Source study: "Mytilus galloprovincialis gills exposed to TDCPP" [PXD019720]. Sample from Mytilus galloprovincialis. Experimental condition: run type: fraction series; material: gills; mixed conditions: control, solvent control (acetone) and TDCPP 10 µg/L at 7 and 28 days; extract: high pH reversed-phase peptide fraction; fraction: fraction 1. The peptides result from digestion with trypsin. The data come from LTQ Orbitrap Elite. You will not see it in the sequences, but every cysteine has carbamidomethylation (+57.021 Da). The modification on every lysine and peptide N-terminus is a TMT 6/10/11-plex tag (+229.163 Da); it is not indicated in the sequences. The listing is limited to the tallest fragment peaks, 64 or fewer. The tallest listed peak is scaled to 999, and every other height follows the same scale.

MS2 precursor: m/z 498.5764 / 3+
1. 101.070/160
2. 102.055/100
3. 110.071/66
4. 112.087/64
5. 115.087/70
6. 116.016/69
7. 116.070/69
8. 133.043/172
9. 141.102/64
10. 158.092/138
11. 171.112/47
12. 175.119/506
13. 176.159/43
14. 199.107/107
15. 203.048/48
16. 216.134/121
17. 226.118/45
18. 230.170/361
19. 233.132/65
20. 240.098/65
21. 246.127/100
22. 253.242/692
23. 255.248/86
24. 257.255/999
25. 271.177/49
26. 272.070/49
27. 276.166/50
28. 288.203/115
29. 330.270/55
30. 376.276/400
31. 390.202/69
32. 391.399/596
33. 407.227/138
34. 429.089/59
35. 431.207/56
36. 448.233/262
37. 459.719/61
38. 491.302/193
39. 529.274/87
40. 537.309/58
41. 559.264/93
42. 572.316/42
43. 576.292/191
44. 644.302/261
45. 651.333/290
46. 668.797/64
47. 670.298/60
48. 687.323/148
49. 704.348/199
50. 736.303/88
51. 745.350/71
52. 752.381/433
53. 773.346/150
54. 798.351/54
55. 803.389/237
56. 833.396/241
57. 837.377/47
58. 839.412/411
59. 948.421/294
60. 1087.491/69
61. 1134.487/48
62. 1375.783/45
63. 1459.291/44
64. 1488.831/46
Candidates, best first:
#1 CRDEQQCIR - 99%
Elemental formula: C55[13C]4H101N20[15N]O20S2
Calculated mass: 1492.7078 Da
Precursor error: -0.3 ppm
Bonds covered: 8 of 8
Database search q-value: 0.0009
Protein's organism: Mytilus galloprovincialis
Matched peaks:
1. 101.070/160 "immonium Q"
2. 102.055/100 "immonium E"
3. 110.071/66 "unknown"
4. 112.087/64 "immonium R-NH3"
5. 115.087/70 "unknown"
6. 116.016/69 "unknown"
7. 116.070/69 "unknown"
8. 133.043/172 "immonium C(cam)"
9. 141.102/64 "unknown"
10. 158.092/138 "y1-NH3"
11. 171.112/47 "unknown"
12. 175.119/506 "y1"
13. 176.159/43 "unknown"
14. 199.107/107 "unknown"
15. 203.048/48 "unknown"
16. 216.134/121 "unknown"
17. 226.118/45 "unknown"
18. 230.170/361 "tag ion"
19. 233.132/65 "unknown"
20. 240.098/65 "unknown"
21. 246.127/100 "unknown"
22. 253.242/692 "unknown"
23. 255.248/86 "unknown"
24. 257.255/999 "unknown"
25. 271.177/49 "y2-NH3"
26. 272.070/49 "unknown"
27. 276.166/50 "unknown"
28. 288.203/115 "y2"
29. 330.270/55 "unknown"
30. 376.276/400 "unknown"
31. 390.202/69 "b1"
32. 391.399/596 "unknown"
33. 407.227/138 "unknown"
34. 429.089/59 "unknown"
35. 431.207/56 "y3-NH3"
36. 448.233/262 "y3"
37. 459.719/61 "b5^2+"
38. 491.302/193 "unknown"
39. 529.274/87 "b2-NH3"
40. 537.309/58 "unknown"
41. 559.264/93 "y4-NH3"
42. 572.316/42 "unknown"
43. 576.292/191 "y4"
44. 644.302/261 "b3-NH3"
45. 651.333/290 "unknown"
46. 668.797/64 "unknown"
47. 670.298/60 "unknown"
48. 687.323/148 "y5-NH3"
49. 704.348/199 "y5"
50. 736.303/88 "unknown"
51. 745.350/71 "unknown"
52. 752.381/433 "unknown"
53. 773.346/150 "b4-NH3"
54. 798.351/54 "unknown"
55. 803.389/237 "unknown"
56. 833.396/241 "y6"
57. 837.377/47 "unknown"
58. 839.412/411 "unknown"
59. 948.421/294 "y7"
60. 1087.491/69 "y8-NH3"
61. 1134.487/48 "unknown"
62. 1375.783/45 "unknown"
63. 1459.291/44 "unknown"
64. 1488.831/46 "unknown"